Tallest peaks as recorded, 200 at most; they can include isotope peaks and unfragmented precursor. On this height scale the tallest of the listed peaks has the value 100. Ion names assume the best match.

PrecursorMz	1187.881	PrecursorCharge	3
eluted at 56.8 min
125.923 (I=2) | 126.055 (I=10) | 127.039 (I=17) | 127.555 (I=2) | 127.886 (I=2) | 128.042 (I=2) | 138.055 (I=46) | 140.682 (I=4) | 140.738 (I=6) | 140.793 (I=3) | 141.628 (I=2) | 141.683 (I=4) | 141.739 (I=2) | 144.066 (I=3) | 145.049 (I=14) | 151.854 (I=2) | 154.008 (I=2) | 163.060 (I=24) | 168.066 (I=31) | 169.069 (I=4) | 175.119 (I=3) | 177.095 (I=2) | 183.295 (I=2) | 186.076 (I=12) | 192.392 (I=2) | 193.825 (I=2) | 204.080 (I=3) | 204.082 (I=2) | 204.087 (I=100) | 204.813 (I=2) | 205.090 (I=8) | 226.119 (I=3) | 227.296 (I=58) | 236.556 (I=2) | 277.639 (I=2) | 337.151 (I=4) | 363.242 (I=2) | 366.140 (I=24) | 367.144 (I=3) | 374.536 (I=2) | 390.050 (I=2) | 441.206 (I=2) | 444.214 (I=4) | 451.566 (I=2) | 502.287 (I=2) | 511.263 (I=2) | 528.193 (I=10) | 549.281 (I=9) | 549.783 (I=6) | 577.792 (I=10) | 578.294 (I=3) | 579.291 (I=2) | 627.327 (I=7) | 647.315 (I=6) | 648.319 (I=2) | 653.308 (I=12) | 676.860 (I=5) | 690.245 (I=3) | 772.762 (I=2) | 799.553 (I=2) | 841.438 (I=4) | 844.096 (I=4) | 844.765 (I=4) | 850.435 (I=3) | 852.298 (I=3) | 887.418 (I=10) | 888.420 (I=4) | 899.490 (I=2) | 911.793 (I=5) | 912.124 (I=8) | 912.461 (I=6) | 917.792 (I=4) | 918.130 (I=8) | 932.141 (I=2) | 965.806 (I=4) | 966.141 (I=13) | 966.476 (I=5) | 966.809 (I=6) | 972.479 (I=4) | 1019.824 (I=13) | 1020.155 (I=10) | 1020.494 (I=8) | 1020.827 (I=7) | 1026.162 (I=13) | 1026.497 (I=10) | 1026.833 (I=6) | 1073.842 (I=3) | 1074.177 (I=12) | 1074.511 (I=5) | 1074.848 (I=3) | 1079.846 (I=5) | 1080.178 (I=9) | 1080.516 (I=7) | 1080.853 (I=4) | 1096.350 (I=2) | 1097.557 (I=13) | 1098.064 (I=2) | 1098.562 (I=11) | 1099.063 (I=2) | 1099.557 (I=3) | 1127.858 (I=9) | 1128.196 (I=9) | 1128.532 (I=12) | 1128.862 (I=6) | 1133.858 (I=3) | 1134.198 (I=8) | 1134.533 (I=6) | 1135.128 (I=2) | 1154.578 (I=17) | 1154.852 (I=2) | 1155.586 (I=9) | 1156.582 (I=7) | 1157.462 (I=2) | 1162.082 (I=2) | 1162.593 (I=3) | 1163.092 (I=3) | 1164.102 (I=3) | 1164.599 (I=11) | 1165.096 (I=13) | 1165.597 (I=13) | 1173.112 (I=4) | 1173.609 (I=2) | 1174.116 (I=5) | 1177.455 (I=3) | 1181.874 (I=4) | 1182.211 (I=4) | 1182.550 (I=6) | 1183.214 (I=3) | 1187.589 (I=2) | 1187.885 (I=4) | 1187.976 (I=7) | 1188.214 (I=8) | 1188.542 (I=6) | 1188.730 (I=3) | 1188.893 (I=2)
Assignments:
- 175.12: y1
- 653.31: y5
- 887.42: y7
- 444.21: y7²⁺
- 1097.56: y9
- 549.28: y9²⁺
- 1154.58: y10
- 577.79: y10²⁺
- 627.33: y11²⁺
- 676.86: y12²⁺
- 841.44: y15²⁺
- 226.12: b2
- 337.15: b3-NH3
- 647.32: b6-NH3
- 138.06: HexNAc fragment oxonium
- 144.07: HexNAc fragment oxonium
- 168.07: HexNAc-2H2O oxonium
- 186.08: HexNAc-H2O oxonium
- 204.09: HexNAc oxonium
- 366.14: HexHexNAc oxonium
- 528.19: Hex2HexNAc oxonium
- 917.79: Y2³⁺
- 1079.85: Y5³⁺
- 1173.11: Y0²⁺
- 1187.89: precursor³⁺
- 169.07: HexNAc-2H2O oxonium+i
- 205.09: HexNAc oxonium+i
- 367.14: HexHexNAc oxonium+i
- 549.78: y9²⁺+i
- 578.29: y10²⁺+i
- 648.32: b6-NH3+i
- 888.42: y7+i
- 918.13: Y2³⁺+i
- 1080.18: Y5³⁺+i
- 1080.52: Y5³⁺+2i
- 1080.85: Y5³⁺+3i
- 1098.56: y9+i
- 1099.56: y9+2i
- 1155.59: y10+i
- 1156.58: y10+2i
- 1173.61: Y0²⁺+i
- 1174.12: Y0²⁺+2i
- 1188.21: precursor³⁺+i
- 1188.54: precursor³⁺+2i
Best hit: QPQPN[Glycan:HexNAc2Hex5]VSELVVGPLPHPSYMR, 90%
Modifications: an N-glycan of composition HexNAc2Hex5 on N5
Chemical formula: C151H241N31O65S
Calculated mass: 3560.6227 Da
Bond coverage: 9 of 20
Stretches of unproven order: Q1-P2, Q3-V6, S7-L9, P13-L14, P15-H16, P17-M20

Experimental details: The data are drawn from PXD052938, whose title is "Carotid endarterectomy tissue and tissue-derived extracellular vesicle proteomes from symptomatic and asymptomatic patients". Sample: Homo sapiens. Protease for the digest: trypsin. Instrument: Orbitrap Exploris 480 (fragmentation by HCD).